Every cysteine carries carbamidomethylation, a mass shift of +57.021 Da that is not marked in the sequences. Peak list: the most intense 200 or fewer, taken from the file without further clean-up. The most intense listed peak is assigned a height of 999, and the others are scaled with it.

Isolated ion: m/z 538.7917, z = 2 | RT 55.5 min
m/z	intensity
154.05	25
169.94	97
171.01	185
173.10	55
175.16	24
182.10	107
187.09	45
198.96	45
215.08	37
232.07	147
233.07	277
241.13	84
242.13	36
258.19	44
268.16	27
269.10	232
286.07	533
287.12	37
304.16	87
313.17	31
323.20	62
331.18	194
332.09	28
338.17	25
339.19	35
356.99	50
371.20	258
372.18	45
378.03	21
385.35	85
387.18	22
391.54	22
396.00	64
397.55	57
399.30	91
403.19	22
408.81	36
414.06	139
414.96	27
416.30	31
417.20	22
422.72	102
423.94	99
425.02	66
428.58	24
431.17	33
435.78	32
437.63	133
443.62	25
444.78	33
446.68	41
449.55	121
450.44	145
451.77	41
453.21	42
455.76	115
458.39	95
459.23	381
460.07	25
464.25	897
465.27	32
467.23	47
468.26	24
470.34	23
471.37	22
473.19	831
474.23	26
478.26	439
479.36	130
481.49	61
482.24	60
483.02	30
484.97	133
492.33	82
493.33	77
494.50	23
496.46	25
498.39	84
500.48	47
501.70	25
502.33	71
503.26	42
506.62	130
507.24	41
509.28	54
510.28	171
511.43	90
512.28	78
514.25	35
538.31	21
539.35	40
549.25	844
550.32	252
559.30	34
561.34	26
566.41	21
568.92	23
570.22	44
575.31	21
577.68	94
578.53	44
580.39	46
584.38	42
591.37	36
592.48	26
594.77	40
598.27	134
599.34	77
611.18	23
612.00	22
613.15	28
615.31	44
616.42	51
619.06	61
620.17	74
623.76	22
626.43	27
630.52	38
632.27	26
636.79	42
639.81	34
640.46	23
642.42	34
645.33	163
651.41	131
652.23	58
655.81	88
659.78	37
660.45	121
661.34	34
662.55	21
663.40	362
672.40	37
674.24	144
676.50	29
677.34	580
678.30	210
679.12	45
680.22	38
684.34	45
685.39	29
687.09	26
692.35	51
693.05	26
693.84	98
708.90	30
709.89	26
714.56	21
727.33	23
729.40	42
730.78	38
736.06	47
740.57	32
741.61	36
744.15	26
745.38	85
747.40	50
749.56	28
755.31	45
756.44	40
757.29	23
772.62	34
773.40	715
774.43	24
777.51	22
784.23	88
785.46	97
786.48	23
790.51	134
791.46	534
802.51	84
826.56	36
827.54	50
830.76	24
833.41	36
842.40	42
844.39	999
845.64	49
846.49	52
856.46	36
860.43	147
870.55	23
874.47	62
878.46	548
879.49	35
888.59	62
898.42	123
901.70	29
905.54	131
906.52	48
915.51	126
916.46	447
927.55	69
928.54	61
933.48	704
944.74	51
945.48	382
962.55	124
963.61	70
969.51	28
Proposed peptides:
#1 IGDLQAFVGR as its M+1 isotope (prob. 90%)
Modified residues: none | Formula: C48H78N14O14 | Calculated monoisotopic mass: 1074.5822 Da | Share of listed intensity explained: 28% | Organism: Mus musculus | Order taken from the database: G9-R10
Fragment annotation: b(2) 171.01, y(2) 232.07, b(3) 286.07, y(3) 331.18, a(4) 371.20, b(4) 399.30, y(4) 478.26, y(4) M+1 479.36, b(5)-NH3 510.28, y(5) 549.25, y(5) M+1 550.32, b(6) 598.27, y(6) 677.34, y(6) M+1 678.30, b(7)-H2O 727.33, b(7) 745.38, y(7) 790.51, b(8) 844.39, y(8) 905.54, y(8) M+1 906.52, y(9) 962.55, y(9) M+1 963.61

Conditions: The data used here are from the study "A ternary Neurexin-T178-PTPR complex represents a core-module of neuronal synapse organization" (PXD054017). Species listed for the study: Mus musculus and Rattus norvegicus. Sample conditions: material: brain membrane fraction; treatment: affinity purification with anti-TAFA2; method: Orbitrap Elite, CID top10. The proteins had been digested by trypsin. Fragmentation method: CID. Low-resolution MS/MS; allow 0.5 m/z on fragment masses.